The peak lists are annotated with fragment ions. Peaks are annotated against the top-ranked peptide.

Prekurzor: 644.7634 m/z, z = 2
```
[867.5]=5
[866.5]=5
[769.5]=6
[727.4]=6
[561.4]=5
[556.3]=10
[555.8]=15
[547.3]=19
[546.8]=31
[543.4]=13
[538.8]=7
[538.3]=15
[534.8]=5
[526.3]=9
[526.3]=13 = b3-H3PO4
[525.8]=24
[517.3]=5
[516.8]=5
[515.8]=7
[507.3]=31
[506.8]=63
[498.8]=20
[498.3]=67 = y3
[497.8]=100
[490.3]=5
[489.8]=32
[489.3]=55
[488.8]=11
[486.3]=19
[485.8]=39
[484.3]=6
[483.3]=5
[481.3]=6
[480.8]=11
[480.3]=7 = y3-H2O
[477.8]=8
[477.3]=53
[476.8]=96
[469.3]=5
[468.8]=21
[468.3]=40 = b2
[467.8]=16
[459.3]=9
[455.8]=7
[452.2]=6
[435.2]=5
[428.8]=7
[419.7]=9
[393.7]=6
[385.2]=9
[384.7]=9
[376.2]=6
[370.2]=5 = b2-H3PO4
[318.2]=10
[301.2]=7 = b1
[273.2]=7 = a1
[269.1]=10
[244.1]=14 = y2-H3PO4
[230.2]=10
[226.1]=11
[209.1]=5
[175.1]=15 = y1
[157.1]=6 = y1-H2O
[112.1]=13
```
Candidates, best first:
1. [+229.1629]-AS[+79.9663]RS[+79.9663]RS[+79.9663]R 0.99
PTMs: a TMT 6/10/11-plex tag on the N-terminus, phosphorylation on S2, phosphorylation on S4 and phosphorylation on S6; Molecular formula: C38[13C]4H81N17[15N]O22P3; Calculated mass: 1287.5090 Da; Mass error: +2.5 ppm

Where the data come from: Sampled organism(s): Mus musculus. Sample details: strain: C57BL/6J; material: pancreatic islets. Expect fragment mass errors of up to 0.5 m/z.